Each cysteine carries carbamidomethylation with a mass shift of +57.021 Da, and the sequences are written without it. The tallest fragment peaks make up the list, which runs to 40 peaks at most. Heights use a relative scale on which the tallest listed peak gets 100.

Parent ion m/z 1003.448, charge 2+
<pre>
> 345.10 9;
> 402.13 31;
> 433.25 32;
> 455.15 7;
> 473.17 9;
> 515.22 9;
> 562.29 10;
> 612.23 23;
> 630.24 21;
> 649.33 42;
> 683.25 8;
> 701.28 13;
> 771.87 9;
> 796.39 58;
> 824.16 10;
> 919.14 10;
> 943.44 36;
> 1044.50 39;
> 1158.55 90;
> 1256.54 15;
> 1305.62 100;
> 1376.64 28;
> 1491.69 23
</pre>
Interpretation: [Formyl]-TVGGGDDAFNTFFSETGAGK - 30%; or T[Formyl]VGGGDDAFNTFFSETGAGK - 5%
Neutral mass: 2004.881 Da
Marked peaks (top candidate):
| m/z | ion |
|---|---|
| 433.25 | y5 |
| 562.29 | y6 |
| 649.33 | y7 |
| 796.39 | y8 |
| 943.44 | y9 |
| 1044.50 | y10 |
| 1158.55 | y11 |
| 1305.62 | y12 |
| 1376.64 | y13 |
| 1491.69 | y14 |
| 515.22 | b6 |
| 630.24 | b7 |
| 701.28 | b8 |
| 612.23 | b7-H2O |
| 683.25 | b8-H2O |

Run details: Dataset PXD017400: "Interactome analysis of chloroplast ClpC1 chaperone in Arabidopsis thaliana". The sample material stems from Arabidopsis thaliana. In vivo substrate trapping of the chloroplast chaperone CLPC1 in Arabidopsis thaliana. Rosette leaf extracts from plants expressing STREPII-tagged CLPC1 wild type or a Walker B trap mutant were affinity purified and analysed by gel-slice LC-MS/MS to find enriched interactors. Recorded for this sample: material: rosette leaf, StrepTactin affinity eluate. Digestion enzyme: trypsin. The instrument was Q Exactive.